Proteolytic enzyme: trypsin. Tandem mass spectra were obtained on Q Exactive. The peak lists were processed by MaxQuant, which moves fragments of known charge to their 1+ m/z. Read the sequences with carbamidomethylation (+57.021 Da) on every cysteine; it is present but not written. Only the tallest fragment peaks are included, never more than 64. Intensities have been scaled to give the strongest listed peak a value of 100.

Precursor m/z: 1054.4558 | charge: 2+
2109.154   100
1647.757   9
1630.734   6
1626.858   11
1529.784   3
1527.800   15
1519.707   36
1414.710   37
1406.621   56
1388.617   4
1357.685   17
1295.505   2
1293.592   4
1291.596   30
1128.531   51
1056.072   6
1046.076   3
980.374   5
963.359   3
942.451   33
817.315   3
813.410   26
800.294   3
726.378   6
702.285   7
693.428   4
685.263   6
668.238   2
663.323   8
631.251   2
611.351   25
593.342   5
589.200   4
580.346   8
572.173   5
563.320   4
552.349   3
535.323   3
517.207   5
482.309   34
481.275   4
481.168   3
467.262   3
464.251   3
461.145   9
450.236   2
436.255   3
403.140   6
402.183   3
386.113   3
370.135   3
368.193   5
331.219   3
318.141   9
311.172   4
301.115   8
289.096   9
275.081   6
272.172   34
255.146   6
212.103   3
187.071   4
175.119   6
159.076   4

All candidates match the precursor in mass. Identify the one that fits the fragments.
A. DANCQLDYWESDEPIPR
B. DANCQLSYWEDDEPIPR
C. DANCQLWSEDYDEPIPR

It is A, DANCQLDYWESDEPIPR. Matching the b and y ions to the spectrum gives 20 for A, 13 for B and 13 for C.

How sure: 0.99
Assigned peaks: 1406.621 -> y11, 1128.531 -> y9, 1519.707 -> y12, 482.309 -> y4, 272.172 -> y2, 942.451 -> y8, 1291.596 -> y10, 813.410 -> y7, 611.351 -> y5, 461.145 -> b4, 289.096 -> internal-CQ, 1647.757 -> y13, 301.115 -> b3, 702.285 -> b6, 726.378 -> y6, 275.081 -> internal-NC, 255.146 -> y2-NH3, 1630.734 -> y13-NH3, 175.119 -> y1, 685.263 -> b6-NH3, 403.140 -> internal-NCQ, 517.207 -> internal-CQLD, 572.173 -> b5-NH3, 593.342 -> y5-H2O, 980.374 -> b8, 589.200 -> b5, 187.071 -> b2, 159.076 -> a2, 1388.617 -> y11-H2O, 800.294 -> b7-NH3, 963.359 -> b8-NH3, 402.183 -> internal-CQL, 817.315 -> b7, 1295.505 -> b10